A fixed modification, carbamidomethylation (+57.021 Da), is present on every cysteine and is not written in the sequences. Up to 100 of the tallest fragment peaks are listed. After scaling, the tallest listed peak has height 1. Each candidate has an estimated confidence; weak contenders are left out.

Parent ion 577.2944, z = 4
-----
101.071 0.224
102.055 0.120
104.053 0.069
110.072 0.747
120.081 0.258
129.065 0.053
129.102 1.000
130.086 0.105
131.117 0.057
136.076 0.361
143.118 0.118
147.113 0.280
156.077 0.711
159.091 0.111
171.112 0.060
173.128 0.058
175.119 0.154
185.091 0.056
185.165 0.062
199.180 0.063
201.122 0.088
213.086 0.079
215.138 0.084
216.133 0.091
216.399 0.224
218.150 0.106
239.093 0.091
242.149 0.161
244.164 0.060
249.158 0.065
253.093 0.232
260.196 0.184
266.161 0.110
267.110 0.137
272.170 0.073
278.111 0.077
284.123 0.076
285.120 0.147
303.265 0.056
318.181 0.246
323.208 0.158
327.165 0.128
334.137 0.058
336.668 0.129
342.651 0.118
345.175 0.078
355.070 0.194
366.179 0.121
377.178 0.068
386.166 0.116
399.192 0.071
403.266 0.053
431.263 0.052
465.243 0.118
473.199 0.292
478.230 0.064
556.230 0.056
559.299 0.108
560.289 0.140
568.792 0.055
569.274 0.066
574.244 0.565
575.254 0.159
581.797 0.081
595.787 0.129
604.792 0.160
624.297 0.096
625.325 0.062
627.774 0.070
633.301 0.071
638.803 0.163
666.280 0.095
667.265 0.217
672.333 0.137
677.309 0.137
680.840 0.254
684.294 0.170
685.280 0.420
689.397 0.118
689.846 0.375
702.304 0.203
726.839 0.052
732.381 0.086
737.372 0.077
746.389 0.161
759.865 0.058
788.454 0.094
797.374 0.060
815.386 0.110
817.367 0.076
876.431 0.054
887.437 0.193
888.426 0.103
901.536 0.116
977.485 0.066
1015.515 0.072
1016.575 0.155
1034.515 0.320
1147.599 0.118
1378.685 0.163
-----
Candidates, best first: {"ESKPPKPADEEIGIIQTSTEH": "confident"}
Modifications: none | Chemical formula: C99H160N26O37 | Calculated mass: 2305.1438 Da | Bonds covered: 10 of 20 | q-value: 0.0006 | Species: Homo sapiens | Peptide ends: one end was not made by the enzyme
Ions assigned:
156.077  y1
285.120  y2
386.166  y3
473.199  y4
574.244  y5
702.304  y6
815.386  y7
345.175  b3
604.792  b11++
1378.685  b13
689.846  b13++
746.389  b14++
267.110  y2-H2O
556.230  y5-H2O
684.294  y6-H2O
685.280  y6-NH3
342.651  y6-H2O++
797.374  y7-H2O
399.192  y7-H2O++
327.165  b3-H2O
595.787  b11-H2O++
680.840  b13-H2O++
102.055  a1
284.123  int(PAD)
323.208  int(KPP)
101.071  imm. Q
110.072  imm. H

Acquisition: The sample under study is from Homo sapiens. Recorded for this sample: material: brain tissue; clinical group: idiopathic Parkinson's disease. The sample was digested using trypsin. Instrument: Q Exactive HF (fragmentation by HCD).